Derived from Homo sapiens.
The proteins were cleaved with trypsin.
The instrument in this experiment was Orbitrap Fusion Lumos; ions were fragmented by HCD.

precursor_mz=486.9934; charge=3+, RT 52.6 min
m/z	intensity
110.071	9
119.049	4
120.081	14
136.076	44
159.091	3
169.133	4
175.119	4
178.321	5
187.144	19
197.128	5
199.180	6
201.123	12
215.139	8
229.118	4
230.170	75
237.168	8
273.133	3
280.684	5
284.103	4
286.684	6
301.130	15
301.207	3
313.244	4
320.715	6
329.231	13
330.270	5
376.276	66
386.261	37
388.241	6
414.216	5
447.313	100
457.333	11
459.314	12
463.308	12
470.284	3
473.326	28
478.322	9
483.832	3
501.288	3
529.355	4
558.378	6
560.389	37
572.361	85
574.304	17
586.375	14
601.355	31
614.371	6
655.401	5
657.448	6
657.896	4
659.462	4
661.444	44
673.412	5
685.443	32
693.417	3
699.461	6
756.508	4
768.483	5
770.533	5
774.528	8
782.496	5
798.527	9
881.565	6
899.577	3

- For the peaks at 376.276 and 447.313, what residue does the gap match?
  Gap: 71.037 | Match: alanine (A) | Residue mass: 71.037

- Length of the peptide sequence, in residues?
  Peptide length = 9 residues.

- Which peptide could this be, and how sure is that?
  VK[TMT6plex]DLLTLAK[TMT6plex] - 99%

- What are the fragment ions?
  - y2, 447.313
- b3, 572.361
- cleaved tag, 230.170
- y1, 376.276
- y4, 661.444
- b4, 685.443
- internal LT-CO, 187.144
- internal K[TMT6plex]DL, 586.375
- internal DL-CO, 201.123
- b2, 457.333
- b5, 798.527
- y5, 774.528
- internal LT, 215.139
- a4, 657.448
- b3++, 286.684
- b6-H2O, 881.565
- internal K[TMT6plex]DLL, 699.461
- a5, 770.533
- internal LT-H2O, 197.128
- internal DL, 229.118
- b6, 899.577

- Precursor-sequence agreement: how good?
  By calculation the m/z is 486.9935, which means an error of -0.2 ppm.

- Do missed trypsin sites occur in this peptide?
  The sequence shows 1: after K2.

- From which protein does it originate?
  Cytospin-A (SPECC1L, Q69YQ0), residues 185 to 193.

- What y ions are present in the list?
  y1, y2, y4 and y5.